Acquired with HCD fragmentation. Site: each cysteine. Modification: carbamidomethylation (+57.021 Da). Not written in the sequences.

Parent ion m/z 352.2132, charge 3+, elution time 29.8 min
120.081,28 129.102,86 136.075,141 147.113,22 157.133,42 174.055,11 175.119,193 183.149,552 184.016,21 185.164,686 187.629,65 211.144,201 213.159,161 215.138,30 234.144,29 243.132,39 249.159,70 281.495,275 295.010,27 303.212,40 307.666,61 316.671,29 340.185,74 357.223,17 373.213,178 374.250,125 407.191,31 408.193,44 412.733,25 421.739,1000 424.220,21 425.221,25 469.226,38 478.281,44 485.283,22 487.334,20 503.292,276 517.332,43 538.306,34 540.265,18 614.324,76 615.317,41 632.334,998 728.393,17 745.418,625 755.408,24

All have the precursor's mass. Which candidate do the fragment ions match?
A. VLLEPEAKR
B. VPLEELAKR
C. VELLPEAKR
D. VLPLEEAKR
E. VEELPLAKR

Final answer: D, VLPLEEAKR.

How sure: 99%
Annotation:
mz,ion
175.119,y1
183.149,int. LP-CO
185.164,a2
187.629,y3 2+
211.144,int. LP
213.159,b2
215.138,int. LE-CO
243.132,int. LE
281.495,y7 3+
303.212,y2
307.666,y5-H2O 2+
316.671,y5 2+
340.185,int. PLE
357.223,y3-NH3
373.213,y6 2+
374.250,y3
412.733,y7-H2O 2+
421.739,y7 2+
469.226,int. PLEE
478.281,y8 2+
485.283,y4-H2O
503.292,y4
540.265,int. PLEEA
614.324,y5-H2O
632.334,y5
728.393,y6-NH3
745.418,y6